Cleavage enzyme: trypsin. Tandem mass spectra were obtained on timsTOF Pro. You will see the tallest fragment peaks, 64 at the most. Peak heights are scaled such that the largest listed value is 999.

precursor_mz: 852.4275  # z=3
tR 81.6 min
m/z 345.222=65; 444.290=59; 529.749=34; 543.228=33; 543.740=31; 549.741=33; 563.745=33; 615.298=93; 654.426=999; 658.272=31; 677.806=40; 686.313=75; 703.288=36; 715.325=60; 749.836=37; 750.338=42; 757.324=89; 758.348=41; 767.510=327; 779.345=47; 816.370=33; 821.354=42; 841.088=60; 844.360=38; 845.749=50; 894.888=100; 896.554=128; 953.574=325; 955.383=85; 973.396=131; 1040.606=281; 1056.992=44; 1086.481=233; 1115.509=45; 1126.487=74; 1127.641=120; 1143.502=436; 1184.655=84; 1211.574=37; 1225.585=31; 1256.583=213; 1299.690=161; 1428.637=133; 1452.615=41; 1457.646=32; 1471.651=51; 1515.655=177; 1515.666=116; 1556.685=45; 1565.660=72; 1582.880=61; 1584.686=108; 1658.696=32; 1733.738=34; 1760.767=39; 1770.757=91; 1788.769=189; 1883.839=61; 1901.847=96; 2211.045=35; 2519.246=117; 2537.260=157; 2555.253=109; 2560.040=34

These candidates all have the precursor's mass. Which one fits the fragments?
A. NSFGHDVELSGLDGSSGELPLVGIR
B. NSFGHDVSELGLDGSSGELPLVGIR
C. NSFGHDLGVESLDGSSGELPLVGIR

Best fit: B

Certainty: almost certain, 99%
Assigned peaks: y3 345.222; y4 444.290; y6 654.426; y7 767.510; y8 896.554; y9 953.574; y10 1040.606; y11 1127.641; y12 1184.655; y13 1299.690; y16 1582.880; b5 543.228; b7 757.324; b8 844.360; b9 973.396; b10 1086.481; b10(2+) 543.740; b11 1143.502; b12 1256.583; b13(2+) 686.313; b14 1428.637; b15 1515.666; b15(2+) 758.348; b18 1788.769; b18(2+) 894.888; b19 1901.847; b22 2211.045; b9-H2O 955.383; b11-NH3 1126.487; b11-NH3(2+) 563.745; b13-NH3(2+) 677.806; b16-H2O 1584.686; b17-H2O(2+) 821.354; b18-H2O 1770.757; b19-H2O 1883.839; a11 1115.509; a18 1760.767; parent 2555.253